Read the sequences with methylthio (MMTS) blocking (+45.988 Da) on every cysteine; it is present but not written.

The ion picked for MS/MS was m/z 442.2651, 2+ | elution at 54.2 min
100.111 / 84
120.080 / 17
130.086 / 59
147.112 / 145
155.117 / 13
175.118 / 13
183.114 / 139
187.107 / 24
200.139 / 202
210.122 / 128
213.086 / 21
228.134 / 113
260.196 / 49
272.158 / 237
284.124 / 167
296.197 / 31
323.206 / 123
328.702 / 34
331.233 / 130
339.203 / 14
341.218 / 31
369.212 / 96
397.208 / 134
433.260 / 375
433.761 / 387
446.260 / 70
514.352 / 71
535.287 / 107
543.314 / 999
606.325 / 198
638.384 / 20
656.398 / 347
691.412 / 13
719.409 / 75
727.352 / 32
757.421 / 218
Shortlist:
1. QVIPDAIK	50%
2. QVIPDALK	50%
Fragment ions for the first candidate:
y5	543.31
prec-H2O++ isotope	433.76
prec-H2O++	433.26
y6	656.40
y5++	272.16
a2	200.14
b6-H2O	606.33
int. PDA	284.12
y1	147.11
int. IPDA	397.21
y3	331.23
b2-H2O	210.12
b3-H2O	323.21
b2	228.13
b5-H2O	535.29
b7-H2O	719.41
y4	446.26
y1-NH3	130.09
y2	260.20
y6++	328.70
b3	341.22
int. PD	213.09
y6-H2O	638.38

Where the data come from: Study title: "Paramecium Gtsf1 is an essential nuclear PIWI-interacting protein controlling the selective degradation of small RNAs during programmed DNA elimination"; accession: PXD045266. The material is from Paramecium triaurelia. Sample details: strain: 51; material: whole cells; time: about 1.5 h before onset of autogamy; extract: anti-FLAG immunoprecipitation. Protease used: trypsin. Mass spectrometer: LTQ Orbitrap Elite.